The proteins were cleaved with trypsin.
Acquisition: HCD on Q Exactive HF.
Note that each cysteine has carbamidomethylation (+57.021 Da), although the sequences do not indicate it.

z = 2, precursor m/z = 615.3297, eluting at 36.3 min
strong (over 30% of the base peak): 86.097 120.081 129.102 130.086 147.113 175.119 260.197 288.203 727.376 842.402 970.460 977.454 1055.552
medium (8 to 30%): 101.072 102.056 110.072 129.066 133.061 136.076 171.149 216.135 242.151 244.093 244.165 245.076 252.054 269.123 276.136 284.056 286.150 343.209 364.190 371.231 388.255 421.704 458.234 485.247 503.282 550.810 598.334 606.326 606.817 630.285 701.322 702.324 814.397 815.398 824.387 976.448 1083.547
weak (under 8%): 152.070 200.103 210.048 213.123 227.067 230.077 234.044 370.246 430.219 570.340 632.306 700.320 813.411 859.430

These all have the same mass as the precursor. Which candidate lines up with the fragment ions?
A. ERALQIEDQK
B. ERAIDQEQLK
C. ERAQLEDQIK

C

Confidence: almost certain
Ion assignments: 147.113 = y1; 842.402 = b7; 86.097 = immonium L/I; 970.460 = b8; 129.102 = y1-H2O; 130.086 = y1-NH3; 727.376 = b6; 1055.552 = a9; 260.197 = y2; 101.072 = immonium Q; 598.334 = b5; 606.326 = precursor-H2O 2+; 1083.547 = b9; 371.231 = y3-NH3; 244.093 = int DQ; 102.056 = a1; 485.247 = b4; 245.076 = int ED; 550.810 = y9 2+; 503.282 = y4; 269.123 = b2-NH3; 606.817 = precursor-NH3 2+; 824.387 = b7-H2O; 242.151 = int QL; 286.150 = b2; 388.255 = y3; 421.704 = b7 2+; 364.190 = b6 2+; 227.067 = int ED-H2O; 570.340 = a5; 370.246 = y3-H2O; 200.103 = int AQ